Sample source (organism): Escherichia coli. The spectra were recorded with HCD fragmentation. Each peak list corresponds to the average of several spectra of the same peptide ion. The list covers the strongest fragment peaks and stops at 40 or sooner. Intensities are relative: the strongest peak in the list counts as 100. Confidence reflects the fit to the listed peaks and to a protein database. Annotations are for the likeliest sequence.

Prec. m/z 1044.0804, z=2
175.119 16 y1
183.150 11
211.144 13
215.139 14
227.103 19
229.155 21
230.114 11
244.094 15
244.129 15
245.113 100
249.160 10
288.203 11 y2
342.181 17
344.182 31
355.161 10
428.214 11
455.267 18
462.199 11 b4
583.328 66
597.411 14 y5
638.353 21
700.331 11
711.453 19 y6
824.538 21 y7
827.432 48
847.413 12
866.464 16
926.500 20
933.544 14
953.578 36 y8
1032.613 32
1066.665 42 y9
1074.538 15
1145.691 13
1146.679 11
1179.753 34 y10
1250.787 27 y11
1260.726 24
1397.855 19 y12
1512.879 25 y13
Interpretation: AFNELDFALLEINPLVLR
Certainty: 99%
Modifications: none | Molecular formula: C98H155N23O27 | Matched intensity: 31% | Order not shown by the fragments: A1-E4, P14-V16